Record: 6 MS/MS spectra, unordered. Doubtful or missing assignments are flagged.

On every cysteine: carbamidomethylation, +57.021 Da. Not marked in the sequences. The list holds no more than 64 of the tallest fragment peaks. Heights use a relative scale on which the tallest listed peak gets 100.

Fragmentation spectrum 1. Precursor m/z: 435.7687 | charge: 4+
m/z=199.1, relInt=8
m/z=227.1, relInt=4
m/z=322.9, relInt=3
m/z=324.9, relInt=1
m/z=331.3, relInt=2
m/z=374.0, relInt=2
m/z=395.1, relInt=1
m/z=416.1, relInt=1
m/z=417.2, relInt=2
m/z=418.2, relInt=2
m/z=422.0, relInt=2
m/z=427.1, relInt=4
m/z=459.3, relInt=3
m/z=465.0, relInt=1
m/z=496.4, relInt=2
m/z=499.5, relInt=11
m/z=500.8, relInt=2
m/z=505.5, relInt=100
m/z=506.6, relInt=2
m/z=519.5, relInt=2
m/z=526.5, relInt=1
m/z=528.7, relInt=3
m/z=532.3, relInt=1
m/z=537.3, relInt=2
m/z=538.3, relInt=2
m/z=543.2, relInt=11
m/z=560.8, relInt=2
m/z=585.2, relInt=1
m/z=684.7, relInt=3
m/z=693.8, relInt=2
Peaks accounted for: none made
Proposed peptide: no confident match

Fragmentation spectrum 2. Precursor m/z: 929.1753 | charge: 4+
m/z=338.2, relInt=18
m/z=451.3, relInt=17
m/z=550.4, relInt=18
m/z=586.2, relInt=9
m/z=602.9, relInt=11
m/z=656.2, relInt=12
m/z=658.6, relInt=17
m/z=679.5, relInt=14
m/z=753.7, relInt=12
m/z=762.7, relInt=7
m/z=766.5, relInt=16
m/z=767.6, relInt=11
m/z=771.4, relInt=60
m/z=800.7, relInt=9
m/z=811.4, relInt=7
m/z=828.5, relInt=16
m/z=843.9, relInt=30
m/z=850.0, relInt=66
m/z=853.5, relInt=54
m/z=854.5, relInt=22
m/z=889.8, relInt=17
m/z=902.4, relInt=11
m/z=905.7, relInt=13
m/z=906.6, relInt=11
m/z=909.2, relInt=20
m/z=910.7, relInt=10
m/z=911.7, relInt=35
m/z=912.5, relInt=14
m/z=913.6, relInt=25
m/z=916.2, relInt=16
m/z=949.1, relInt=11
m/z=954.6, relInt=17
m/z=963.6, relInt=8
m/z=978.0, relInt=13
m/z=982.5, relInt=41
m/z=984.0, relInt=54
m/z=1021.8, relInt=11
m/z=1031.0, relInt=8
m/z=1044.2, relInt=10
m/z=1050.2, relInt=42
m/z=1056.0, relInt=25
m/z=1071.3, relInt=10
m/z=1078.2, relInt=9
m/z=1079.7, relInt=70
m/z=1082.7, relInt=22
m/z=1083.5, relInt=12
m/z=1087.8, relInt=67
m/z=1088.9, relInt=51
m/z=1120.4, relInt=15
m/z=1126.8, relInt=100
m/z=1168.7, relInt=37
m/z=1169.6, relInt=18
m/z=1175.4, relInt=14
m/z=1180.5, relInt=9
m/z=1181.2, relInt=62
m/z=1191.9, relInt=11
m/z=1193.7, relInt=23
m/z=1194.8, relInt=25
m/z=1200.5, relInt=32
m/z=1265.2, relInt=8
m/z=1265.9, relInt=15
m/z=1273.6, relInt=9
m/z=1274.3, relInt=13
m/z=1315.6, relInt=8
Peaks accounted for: 338.2 is y2 +YR | 451.3 is y3 +L | 550.4 is y4 +V | 679.5 is y5 +E | 766.5 is y6 +S | 853.5 is y7 +S | 982.5 is y8 +E | 1168.7 is y9 +W | 1315.6 is y10 +M(+15.99) | 1193.7 is y20++ | 954.6 is b9 | 1087.8 is b21++ | 1200.5 is b23++ +PQ | 800.7 is b23+++ | 1273.6 is b24++ +M(+15.99) | 911.7 is b25+++ +W | 963.6 is b19-H2O++ | 854.5 is y7 iso1 | 1169.6 is y9 iso1
Proposed peptide: QEGVKDLPSESSAPTKDSSDDPQM(+15.99)WESSEVLYR
ID confidence: 0.98
Other possibilities: none found
PTMs: oxidation on M24
Precursor error: +0.9 ppm
Residues whose order the peaks leave open: Q1-S9, E10-A13, P14-D21, P22-Q23, Y32-R33

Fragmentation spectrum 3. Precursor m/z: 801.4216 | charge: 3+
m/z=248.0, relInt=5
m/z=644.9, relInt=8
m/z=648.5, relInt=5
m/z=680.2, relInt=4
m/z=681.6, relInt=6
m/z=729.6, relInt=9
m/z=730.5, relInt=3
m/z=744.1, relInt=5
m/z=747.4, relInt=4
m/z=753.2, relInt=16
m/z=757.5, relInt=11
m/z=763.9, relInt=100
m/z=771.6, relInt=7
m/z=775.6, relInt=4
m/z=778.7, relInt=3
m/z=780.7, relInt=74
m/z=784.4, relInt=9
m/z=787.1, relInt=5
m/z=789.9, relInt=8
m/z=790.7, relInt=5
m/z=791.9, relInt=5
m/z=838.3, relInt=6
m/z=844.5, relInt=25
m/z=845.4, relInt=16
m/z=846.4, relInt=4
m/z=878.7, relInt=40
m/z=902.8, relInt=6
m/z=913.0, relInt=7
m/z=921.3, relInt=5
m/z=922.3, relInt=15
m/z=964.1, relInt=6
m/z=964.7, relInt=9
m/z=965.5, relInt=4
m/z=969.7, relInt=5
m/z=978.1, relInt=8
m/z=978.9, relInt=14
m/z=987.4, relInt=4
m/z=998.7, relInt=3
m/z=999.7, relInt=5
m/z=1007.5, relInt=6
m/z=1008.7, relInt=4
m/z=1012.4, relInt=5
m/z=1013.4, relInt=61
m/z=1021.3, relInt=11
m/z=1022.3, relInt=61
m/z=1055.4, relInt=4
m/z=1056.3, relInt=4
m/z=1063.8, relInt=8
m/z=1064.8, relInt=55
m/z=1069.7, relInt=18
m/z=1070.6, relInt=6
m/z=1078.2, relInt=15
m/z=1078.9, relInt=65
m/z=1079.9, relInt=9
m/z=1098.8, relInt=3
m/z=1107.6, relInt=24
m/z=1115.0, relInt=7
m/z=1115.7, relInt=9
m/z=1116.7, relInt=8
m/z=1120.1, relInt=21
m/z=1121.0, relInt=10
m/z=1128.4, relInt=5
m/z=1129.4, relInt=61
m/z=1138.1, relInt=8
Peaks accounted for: 648.5 is y6 | 1115.7 is y10 | 680.2 is y12++ +SR | 844.5 is b7 | 978.1 is b17++ | 1078.2 is b19++ +SI | 753.2 is b20+++ +T | 729.6 is b6 or y19+++ | 845.4 is b7 iso1 | 1116.7 is y10 iso1
Proposed peptide: DTVQREDSLSRPQLESLSITK
ID confidence: 0.75
Other possibilities: none found

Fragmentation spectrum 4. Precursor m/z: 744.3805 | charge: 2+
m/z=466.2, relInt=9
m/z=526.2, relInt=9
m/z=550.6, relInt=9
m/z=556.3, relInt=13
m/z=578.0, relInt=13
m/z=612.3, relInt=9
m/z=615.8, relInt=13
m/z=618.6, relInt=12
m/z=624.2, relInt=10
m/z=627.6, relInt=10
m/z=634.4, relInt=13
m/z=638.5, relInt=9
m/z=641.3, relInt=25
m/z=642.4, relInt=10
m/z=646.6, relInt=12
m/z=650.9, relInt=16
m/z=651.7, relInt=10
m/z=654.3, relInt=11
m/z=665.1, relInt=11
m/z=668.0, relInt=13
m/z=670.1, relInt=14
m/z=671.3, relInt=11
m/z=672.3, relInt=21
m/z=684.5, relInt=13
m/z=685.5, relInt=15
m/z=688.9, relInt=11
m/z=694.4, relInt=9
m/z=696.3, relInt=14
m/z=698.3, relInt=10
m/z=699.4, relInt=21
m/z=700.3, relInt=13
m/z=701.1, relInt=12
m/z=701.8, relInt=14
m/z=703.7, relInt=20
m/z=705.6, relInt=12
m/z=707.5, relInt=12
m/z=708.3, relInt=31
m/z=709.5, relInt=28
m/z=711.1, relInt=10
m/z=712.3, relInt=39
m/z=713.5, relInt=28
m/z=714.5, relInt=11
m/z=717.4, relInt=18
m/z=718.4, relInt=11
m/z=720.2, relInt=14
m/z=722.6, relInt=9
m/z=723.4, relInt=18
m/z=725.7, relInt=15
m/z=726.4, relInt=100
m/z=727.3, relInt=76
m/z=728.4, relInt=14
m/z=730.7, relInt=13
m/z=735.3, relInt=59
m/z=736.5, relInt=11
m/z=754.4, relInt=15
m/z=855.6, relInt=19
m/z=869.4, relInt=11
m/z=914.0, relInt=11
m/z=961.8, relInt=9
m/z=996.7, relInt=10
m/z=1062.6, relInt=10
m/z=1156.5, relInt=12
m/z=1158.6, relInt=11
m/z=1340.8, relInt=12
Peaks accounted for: none made
Proposed peptide: no peptide assigned

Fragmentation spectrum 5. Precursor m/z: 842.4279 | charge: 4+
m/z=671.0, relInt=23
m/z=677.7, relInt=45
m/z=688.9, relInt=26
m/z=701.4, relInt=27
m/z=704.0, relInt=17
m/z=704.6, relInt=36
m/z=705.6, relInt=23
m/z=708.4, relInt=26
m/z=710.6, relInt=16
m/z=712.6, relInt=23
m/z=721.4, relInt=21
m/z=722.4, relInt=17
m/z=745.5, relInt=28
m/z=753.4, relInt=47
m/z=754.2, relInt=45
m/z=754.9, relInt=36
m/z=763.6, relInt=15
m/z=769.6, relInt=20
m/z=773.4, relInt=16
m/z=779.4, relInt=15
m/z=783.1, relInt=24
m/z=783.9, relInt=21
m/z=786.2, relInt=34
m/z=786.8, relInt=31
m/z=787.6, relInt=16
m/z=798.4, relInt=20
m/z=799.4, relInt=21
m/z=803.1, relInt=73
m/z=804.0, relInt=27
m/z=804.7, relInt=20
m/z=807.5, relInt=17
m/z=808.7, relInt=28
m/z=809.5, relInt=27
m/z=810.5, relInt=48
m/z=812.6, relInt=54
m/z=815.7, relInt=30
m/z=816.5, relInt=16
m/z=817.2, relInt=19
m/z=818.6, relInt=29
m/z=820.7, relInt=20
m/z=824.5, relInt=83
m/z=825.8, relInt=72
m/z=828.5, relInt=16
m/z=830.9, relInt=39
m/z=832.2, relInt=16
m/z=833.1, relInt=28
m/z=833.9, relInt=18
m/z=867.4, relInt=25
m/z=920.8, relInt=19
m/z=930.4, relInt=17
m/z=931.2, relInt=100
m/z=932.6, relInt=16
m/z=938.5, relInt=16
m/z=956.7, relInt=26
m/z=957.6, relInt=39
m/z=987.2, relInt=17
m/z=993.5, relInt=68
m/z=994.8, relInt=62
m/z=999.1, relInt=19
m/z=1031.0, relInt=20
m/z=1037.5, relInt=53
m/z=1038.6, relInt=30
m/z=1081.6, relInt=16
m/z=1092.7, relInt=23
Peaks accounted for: 677.7 is y6 | 808.7 is y7 +M | 1092.7 is y10 +VGQ | 803.1 is b14++ | 867.4 is b15++ +K | 993.5 is y9 or b26+++ | 1037.5 is y27+++ or y18++
Proposed peptide: EKELHLVEEVSTLPKEEHFVGQMSLSENK
ID confidence: 0.90
Other possibilities: none found
PTMs: none
Precursor error: +0.3 ppm
Residues whose order the peaks leave open: E1-P14, E16-F19, V20-Q22, S24-K29

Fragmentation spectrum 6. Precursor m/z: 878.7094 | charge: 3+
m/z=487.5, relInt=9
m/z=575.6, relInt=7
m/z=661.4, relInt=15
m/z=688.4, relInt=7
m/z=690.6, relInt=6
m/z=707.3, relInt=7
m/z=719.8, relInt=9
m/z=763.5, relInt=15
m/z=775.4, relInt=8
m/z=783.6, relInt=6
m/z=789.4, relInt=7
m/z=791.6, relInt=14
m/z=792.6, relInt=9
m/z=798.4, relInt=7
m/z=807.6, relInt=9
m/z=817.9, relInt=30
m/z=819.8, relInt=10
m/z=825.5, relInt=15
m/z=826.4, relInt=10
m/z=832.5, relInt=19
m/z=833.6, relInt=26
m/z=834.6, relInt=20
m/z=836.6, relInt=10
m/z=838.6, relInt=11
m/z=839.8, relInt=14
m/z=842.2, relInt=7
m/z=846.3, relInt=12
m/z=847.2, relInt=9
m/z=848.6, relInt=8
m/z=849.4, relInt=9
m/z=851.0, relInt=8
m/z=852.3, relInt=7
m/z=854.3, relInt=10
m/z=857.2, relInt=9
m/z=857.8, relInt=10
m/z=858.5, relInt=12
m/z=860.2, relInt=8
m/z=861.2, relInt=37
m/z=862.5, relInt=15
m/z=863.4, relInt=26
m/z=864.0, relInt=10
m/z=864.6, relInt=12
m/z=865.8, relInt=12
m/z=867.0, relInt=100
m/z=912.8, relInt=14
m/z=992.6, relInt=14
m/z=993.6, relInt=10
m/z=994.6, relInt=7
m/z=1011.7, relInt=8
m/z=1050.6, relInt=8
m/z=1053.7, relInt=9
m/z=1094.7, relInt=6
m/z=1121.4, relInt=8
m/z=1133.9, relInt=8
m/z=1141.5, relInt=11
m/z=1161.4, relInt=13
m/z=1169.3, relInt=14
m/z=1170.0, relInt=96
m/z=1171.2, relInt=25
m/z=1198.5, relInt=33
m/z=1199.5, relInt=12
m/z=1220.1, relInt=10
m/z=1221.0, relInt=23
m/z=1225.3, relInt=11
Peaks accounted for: none made
Proposed peptide: not identified

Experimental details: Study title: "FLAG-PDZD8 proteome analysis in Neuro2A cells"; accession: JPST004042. The sample material stems from Mus musculus. The digestion used trypsin. These spectra were measured on LTQ Orbitrap. Low-resolution MS/MS; allow 0.5 m/z on fragment masses.